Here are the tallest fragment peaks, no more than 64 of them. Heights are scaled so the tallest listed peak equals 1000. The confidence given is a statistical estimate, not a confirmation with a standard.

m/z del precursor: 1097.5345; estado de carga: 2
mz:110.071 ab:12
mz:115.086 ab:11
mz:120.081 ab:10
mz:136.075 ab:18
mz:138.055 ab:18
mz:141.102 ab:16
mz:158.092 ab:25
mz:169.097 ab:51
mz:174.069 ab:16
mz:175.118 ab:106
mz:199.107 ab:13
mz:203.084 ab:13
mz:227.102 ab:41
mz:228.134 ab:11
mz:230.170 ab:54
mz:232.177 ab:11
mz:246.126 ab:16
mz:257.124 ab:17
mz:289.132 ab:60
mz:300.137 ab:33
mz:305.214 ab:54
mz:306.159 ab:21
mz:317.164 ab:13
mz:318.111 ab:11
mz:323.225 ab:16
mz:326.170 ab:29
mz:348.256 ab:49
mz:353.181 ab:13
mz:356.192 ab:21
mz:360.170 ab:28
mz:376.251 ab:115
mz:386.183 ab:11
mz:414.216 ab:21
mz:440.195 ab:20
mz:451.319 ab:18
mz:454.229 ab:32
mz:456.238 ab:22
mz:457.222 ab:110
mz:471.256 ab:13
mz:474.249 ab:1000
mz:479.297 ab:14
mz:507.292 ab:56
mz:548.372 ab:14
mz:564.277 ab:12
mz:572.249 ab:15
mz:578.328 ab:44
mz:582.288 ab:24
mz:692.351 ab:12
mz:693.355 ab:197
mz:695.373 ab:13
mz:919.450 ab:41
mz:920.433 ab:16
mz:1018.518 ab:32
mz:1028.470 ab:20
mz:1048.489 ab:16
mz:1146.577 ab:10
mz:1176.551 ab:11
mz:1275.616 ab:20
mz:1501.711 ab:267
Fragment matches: 175.118 [y1 +R], 306.159 [y2 +M], 474.249 [y4 +PA], 920.433 [y8], 1048.489 [y9 +Q], 1176.551 [y10 +Q], 1275.616 [y11 +V], 1501.711 [y13 +PE], 376.251 [b1 +(+304.21)-A], 507.292 [b2 +M], 578.328 [b3 +A], 693.355 [b4 +D], 919.450 [b6 +PE], 1018.518 [b7 +V], 1146.577 [b8 +Q], 158.092 [y1-NH3], 289.132 [y2-NH3], 360.170 [y3-NH3], 456.238 [y4-H2O], 457.222 [y4-NH3], 572.249 [y5-NH3], 348.256 [a1], 479.297 [a2], 141.102 [internal PA-CO], 169.097 [internal PA], 199.107 [internal PE-CO], 203.084 [internal MA], 227.102 [internal PE], 228.134 [internal VQ], 257.124 [internal QQ], 300.137 [internal PAM], 318.111 [internal MAD], 326.170 [internal PEV], 356.192 [internal VQQ], 454.229 [internal PEVQ], 582.288 [internal PEVQQ], 695.373 [internal PEVQQI], 305.214 [whole tag]
Possible peptides:
#1 (+304.21)-AMADPEVQQIMSDPAMR | confident
Monoisotopic mass: 2193.0553 Da
Error: -0.4 ppm
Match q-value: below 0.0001
Measured neutral mass: 2193.054 Da
Residues the ladder does not order: P5-E6, I10-D13, P14-A15

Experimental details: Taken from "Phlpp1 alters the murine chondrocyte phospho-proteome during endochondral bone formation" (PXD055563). Source organism: Mus musculus. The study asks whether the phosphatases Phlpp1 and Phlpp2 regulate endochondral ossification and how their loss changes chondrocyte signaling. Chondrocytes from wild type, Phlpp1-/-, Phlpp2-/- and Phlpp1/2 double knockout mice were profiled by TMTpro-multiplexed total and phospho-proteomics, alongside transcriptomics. Conditions of this sample: material: chondrocytes; extract: total protein (unenriched); fraction: 06. Enzymatic digestion was performed using trypsin. The mass spectrometer was Orbitrap Fusion Lumos.